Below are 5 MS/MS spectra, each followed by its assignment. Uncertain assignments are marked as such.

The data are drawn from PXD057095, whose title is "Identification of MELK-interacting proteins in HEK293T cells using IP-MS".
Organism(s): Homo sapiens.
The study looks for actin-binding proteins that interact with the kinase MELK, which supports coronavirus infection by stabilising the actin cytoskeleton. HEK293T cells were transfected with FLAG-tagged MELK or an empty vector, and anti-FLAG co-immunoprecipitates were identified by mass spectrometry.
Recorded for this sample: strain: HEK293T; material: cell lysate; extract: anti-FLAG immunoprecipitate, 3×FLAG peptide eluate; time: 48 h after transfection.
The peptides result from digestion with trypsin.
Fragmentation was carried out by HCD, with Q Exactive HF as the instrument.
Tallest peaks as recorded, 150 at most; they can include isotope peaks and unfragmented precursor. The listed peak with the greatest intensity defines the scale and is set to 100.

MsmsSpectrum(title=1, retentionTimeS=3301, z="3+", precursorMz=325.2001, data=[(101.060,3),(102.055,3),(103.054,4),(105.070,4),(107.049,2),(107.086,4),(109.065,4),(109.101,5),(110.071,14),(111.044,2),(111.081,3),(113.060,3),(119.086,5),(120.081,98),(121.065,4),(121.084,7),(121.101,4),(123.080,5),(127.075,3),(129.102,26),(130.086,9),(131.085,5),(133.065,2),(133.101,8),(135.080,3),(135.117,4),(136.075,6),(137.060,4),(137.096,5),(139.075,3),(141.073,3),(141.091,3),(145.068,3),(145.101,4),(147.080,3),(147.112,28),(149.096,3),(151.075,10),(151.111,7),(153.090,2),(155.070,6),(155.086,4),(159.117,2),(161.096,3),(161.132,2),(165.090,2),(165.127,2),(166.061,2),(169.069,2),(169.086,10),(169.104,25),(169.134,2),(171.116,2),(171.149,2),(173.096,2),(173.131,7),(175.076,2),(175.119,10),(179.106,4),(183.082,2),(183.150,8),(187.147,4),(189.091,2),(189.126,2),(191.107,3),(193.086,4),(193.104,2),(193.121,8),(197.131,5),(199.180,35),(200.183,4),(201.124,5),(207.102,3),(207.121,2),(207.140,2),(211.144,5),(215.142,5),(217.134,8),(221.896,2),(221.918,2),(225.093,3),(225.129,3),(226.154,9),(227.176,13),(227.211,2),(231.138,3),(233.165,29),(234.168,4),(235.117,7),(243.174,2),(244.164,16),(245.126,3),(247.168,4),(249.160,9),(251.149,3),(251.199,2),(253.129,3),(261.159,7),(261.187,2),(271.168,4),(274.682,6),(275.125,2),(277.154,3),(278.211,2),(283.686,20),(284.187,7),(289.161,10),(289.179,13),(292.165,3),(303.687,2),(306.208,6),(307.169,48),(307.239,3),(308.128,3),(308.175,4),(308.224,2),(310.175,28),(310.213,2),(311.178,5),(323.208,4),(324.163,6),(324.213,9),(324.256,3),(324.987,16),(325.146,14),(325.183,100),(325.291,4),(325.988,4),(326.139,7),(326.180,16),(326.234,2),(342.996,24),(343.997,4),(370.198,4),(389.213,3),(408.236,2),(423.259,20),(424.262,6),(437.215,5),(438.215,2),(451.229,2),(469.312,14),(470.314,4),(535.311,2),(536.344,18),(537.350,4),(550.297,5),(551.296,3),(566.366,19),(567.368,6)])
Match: FIFPPKPK
Certainty: medium, 70%
Next best: FLFPPKPK [very low, 25%]
Fragment ions (first sequence):
- immonium F, 120.081
- immonium F M+1, 121.084
- y1-18, 129.102
- y1-17, 130.086
- y1, 147.112
- y2-18, 226.154
- a2, 233.165
- a2 M+1, 234.168
- y2, 244.164
- b2, 261.159
- y5^2+, 283.686
- y5^2+ M+1, 284.187
- int(PPK), 323.208
- y4, 469.312
- y4 M+1, 470.314
- y5, 566.366
- y5 M+1, 567.368

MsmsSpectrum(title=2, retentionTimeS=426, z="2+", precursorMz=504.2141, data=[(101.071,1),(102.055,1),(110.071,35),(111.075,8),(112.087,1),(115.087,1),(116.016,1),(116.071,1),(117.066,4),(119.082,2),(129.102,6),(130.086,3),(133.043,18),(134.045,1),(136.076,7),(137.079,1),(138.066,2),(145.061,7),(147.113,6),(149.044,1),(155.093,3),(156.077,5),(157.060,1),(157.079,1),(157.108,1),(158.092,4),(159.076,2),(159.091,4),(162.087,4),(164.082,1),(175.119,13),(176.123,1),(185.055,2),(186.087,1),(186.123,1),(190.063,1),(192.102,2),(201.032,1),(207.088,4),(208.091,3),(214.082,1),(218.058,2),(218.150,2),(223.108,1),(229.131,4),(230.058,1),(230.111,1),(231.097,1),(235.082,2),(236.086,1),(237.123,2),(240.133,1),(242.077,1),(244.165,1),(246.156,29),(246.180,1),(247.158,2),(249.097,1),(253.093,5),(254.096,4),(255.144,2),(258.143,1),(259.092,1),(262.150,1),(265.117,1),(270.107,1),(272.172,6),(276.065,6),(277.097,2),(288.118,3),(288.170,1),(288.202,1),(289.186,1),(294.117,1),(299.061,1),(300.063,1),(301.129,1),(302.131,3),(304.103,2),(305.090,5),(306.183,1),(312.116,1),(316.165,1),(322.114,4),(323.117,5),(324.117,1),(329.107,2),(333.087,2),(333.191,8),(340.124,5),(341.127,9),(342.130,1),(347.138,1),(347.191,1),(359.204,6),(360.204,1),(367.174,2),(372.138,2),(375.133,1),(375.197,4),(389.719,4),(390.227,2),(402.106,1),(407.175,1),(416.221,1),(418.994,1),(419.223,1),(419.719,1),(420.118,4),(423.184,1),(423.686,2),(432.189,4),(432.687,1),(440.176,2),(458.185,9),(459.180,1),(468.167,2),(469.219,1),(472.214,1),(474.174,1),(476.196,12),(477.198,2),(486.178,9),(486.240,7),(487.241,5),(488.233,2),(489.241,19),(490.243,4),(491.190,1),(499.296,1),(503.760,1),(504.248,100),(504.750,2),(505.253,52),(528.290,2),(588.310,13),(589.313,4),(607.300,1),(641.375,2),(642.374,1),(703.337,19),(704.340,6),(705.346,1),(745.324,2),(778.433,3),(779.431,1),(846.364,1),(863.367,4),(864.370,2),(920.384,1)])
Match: unidentified

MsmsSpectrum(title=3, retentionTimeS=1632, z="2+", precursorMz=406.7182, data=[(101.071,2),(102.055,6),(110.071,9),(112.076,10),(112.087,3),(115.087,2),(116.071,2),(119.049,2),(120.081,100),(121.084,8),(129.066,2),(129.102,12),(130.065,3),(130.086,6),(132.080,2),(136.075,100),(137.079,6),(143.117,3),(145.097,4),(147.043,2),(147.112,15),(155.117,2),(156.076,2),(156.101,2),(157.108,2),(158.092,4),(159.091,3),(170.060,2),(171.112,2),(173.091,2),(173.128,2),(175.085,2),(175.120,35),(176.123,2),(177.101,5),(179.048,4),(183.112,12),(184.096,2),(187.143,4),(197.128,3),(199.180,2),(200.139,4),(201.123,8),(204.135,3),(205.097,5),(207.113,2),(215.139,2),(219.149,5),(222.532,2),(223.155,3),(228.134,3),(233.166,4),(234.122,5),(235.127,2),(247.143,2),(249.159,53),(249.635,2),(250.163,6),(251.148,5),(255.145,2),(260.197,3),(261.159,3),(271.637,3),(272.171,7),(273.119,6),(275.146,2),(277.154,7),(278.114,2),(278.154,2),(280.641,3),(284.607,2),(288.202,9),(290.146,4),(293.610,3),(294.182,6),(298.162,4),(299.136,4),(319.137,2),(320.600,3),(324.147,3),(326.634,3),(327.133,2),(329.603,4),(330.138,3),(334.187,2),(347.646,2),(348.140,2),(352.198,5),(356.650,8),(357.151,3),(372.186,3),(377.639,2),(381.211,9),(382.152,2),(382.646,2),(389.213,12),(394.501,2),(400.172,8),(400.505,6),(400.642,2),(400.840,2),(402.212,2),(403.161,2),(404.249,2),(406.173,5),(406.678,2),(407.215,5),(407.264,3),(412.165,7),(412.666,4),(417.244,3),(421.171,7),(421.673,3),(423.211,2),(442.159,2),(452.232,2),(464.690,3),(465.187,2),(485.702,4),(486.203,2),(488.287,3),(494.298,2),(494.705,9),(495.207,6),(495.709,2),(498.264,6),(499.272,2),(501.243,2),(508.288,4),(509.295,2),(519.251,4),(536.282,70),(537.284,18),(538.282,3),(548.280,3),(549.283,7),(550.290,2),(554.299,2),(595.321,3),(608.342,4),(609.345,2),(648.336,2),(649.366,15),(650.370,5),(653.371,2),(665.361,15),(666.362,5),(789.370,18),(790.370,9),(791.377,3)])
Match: FGNISFK
Certainty: fairly high, 95%
Theoretical neutral mass: 811.4228 Da | Protein: Myosin-10 (MYH10, P35580)
Fragment ions:
- immonium F, 120.081
- immonium F M+1, 121.084
- y1-18, 129.102
- y1-17, 130.086
- y1, 147.112
- a2, 177.101
- b2, 205.097
- y2-17, 277.154
- y2, 294.182
- b3, 319.137
- int(GNIS), 372.186
- y3, 381.211
- y4, 494.298
- b5-18, 501.243
- b5, 519.251
- y5, 608.342
- y5 M+1, 609.345
- y6-17, 648.336
- y6, 665.361
- y6 M+1, 666.362

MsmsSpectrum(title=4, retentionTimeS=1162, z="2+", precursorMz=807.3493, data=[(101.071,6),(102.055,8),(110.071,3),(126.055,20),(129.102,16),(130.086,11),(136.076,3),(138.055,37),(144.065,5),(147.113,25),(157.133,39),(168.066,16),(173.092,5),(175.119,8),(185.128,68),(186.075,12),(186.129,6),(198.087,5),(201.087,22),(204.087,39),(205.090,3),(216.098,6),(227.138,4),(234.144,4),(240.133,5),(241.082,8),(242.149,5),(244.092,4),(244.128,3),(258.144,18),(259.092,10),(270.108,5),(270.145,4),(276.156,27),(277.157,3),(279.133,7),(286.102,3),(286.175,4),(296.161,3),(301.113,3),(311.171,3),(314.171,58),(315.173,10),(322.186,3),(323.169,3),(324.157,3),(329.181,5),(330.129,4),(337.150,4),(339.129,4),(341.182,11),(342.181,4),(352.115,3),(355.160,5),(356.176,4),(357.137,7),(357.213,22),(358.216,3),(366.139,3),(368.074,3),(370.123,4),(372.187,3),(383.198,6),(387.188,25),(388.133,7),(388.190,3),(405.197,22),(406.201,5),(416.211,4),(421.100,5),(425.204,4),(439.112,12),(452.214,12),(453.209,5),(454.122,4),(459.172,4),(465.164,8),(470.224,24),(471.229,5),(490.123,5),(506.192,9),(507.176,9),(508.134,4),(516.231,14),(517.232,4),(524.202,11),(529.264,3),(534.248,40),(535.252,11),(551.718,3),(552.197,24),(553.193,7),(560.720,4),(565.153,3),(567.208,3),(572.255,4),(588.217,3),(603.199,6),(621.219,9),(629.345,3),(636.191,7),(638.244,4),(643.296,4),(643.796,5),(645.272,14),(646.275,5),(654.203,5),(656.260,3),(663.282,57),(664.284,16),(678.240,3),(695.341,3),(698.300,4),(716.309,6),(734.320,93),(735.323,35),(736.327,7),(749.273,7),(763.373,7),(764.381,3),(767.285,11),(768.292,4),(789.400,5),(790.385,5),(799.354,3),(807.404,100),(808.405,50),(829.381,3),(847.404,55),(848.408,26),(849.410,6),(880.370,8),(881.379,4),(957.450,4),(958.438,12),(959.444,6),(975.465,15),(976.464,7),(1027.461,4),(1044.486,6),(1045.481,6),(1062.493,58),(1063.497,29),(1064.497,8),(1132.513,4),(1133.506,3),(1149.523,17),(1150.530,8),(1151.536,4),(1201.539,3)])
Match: IAEC[Trioxidation]SSQLAEEEEK
Certainty: fairly high, 90%
Theoretical neutral mass: 1612.6774 Da | Protein: Myosin-10 (MYH10, P35580)
Fragment ions:
- immonium Q, 101.071
- immonium E, 102.055
- y1-18, 129.102
- y1-17, 130.086
- y1, 147.113
- a2, 157.133
- int(AE-28), 173.092
- b2, 185.128
- int(SQ-18), 198.087
- int(AE), 201.087
- int(SQ), 216.098
- int(EE-18), 241.082
- int(QL), 242.149
- y2-18, 258.144
- int(EE), 259.092
- y2, 276.156
- y2 M+1, 277.157
- a3, 286.175
- b3-18, 296.161
- int(SQL-18), 311.171
- b3, 314.171
- b3 M+1, 315.173
- int(SQL), 329.181
- int(AEE), 330.129
- int(EC[Trioxidation]S), 368.074
- int(EEE-18), 370.123
- y3-18, 387.188
- int(EEE), 388.133
- y3-18 M+1, 388.190
- y3, 405.197
- y3 M+1, 406.201
- int(SSQL), 416.211
- int(AEC[Trioxidation]S), 439.112
- int(C[Trioxidation]SSQ), 454.122
- int(AEEE), 459.172
- b4, 465.164
- y4-18, 516.231
- y4-18 M+1, 517.232
- a5, 524.202
- b5, 552.197
- b6-18, 621.219
- y5-18, 645.272
- y5-18 M+1, 646.275
- y5, 663.282
- y5 M+1, 664.284
- y6-18, 716.309
- y6, 734.320
- y6 M+1, 735.323
- y6 M+2, 736.327
- b7-18, 749.273
- b7, 767.285
- b7 M+1, 768.292
- y7, 847.404
- y7 M+1, 848.408
- y7 M+2, 849.410
- b8, 880.370
- b8 M+1, 881.379
- y8-18, 957.450
- y8-17, 958.438
- y8-17 M+1, 959.444
- y8, 975.465
- y8 M+1, 976.464
- y9-18, 1044.486
- y9-18 M+1, 1045.481
- y9, 1062.493
- y9 M+1, 1063.497
- y9 M+2, 1064.497
- y10, 1149.523
- y10 M+1, 1150.530
- y10 M+2, 1151.536

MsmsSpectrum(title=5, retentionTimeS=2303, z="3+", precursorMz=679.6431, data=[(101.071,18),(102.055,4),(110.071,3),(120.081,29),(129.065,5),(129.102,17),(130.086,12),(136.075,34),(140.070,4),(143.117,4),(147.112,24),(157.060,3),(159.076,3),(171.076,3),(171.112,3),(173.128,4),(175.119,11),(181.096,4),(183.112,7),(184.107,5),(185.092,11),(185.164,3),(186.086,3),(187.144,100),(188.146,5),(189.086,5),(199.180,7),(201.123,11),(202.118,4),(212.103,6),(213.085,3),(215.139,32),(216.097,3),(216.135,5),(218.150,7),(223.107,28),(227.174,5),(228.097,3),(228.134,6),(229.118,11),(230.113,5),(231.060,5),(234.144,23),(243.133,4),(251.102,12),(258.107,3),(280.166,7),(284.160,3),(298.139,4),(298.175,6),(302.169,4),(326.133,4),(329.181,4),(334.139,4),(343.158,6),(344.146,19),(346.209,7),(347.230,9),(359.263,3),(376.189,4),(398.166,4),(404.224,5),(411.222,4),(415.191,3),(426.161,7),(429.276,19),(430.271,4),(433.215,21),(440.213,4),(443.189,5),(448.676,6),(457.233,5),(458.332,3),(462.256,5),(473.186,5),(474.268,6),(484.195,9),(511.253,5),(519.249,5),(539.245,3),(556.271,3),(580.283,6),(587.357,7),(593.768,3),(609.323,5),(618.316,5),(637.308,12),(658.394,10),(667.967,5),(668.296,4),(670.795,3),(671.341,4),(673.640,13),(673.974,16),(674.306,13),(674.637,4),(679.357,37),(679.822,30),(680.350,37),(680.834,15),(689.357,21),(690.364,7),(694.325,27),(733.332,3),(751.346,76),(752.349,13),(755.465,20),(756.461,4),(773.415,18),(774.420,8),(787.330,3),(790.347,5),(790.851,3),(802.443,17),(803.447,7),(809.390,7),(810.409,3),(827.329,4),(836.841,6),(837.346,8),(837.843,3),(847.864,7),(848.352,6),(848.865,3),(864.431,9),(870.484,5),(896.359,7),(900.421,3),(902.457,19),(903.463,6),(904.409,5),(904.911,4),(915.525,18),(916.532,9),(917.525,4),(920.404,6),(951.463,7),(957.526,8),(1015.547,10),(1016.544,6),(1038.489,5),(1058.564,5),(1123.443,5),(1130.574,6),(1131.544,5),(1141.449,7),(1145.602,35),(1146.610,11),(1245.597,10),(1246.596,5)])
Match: QTIDNSQGAYQEAFDISK with a sodium ion in place of a proton (+21.982 Da); the site is not settled
Certainty: low, 40%
Next best: none of these [low, 60%]
Fragment ions:
- a1, 101.071
- immonium F, 120.081
- y1-18, 129.102
- y1-17, 130.086
- immonium Y, 136.075
- y1, 147.112
- a2, 202.118
- b2-18, 212.103
- b2-17, 213.085
- y2-18, 216.135
- b2, 230.113
- y2, 234.144
- y3, 347.230
- b4-18, 440.213
- y4, 462.256
- y5, 609.323
- precursor-18^3+, 673.640
- precursor-18^3+ M+1, 673.974
- precursor-18^3+ M+2, 674.306
- precursor-18^3+ M+3, 674.637
- y13^2+, 733.332
- y14^2+, 790.347
- y14^2+ M+1, 790.851
- y15^2+, 847.864
- y16^2+, 904.409
- y16^2+ M+1, 904.911